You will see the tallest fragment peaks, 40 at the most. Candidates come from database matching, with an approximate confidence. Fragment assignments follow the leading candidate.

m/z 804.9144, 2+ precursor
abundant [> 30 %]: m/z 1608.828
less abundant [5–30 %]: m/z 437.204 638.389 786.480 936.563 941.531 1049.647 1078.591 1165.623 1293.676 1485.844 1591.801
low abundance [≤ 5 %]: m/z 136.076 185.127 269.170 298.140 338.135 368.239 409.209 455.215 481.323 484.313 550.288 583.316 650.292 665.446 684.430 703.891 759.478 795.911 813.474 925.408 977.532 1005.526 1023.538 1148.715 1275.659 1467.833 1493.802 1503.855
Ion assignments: 185.127 is y1 | 484.313 is y4 | 684.430 is y6 | 813.474 is y7 | 941.531 is y8 | 1078.591 is y9 | 1165.623 is y10 | 583.316 is y10(2+) | 1293.676 is y11 | 703.891 is y12(2+) | 1493.802 is y13 | 925.408 is b8 | 298.140 is b3-H2O | 650.292 is b6-H2O | 795.911 is precursor-H2O(2+) | 1608.828 is precursor
Proposed sequence: DSIQSHQESLSVLR[Label:13C(6)15N(4)], probability 0.99
Calculated monoisotopic mass: 1607.8143 Da
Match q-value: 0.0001
Protein's organism: Homo sapiens

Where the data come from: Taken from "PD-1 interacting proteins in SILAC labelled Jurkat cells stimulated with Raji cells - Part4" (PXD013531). The sample was obtained from Homo sapiens. Jurkat-PD-1-OST cells mixed with SILAC heavy (Lys8/Arg10) Raji cells plus SEE, lysed in n-dodecyl-β-maltoside, Strep-Tactin affinity purification, trypsin digestion; Orbitrap Fusion Lumos HCD data-dependent acquisition. Conditions of this sample: strain: Jurkat T cells with heavy-labelled Raji B cells; material: PD-1-OST affinity-purified complexes from cell lysate; extract: Strep-Tactin affinity purification. Proteins were cut into peptides with trypsin. Measurements were performed with Orbitrap Fusion Lumos as the instrument. Fragments with a clear isotope pattern were recalculated as singly charged ions.